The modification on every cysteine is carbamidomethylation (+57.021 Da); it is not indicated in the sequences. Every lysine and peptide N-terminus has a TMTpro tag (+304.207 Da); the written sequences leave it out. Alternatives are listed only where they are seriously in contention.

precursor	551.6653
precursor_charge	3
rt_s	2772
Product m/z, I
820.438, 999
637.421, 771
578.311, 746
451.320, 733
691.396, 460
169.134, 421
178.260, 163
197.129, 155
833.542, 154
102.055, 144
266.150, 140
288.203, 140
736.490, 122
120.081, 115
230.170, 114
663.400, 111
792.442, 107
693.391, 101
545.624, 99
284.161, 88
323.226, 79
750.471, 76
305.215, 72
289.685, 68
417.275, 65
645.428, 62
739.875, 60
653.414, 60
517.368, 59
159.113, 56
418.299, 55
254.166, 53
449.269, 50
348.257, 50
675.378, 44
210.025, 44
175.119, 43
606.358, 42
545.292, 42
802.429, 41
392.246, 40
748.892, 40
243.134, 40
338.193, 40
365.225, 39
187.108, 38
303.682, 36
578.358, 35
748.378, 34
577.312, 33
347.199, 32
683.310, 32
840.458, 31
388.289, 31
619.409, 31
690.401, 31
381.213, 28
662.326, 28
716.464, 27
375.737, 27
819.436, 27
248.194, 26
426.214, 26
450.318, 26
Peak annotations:
- immonium E, 102.055
- internal VS-CO, 159.113
- internal PV-CO, 169.134
- internal VS, 187.108
- internal PV, 197.129
- internal EI, 243.134
- internal PVS-H2O, 266.150
- internal PVS, 284.161
- cleaved tag, 305.215
- b1, 392.246
- y5²⁺, 417.275
- b2, 449.269
- y1, 451.320
- b3, 578.311
- y3-H2O, 619.409
- y3, 637.421
- a4, 663.400
- b4, 691.396
- y4, 736.490
- a5, 792.442
- b5-H2O, 802.429
- b5, 820.438
- y5, 833.542
Match: SGEIEPVSVK
Est. probability: 99%
Other possibilities: none close
Calculated monoisotopic mass: 1651.9642 Da
Mass error: +6.0 ppm
Explained intensity: 72%
Cleavages seen: 8 of 9

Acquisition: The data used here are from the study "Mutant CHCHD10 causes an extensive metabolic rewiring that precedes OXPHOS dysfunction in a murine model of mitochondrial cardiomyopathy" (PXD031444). The biological source of the sample is Mus musculus. The proteins had been digested by trypsin. Instrument used: Orbitrap Fusion Lumos. Fragmentation used: HCD.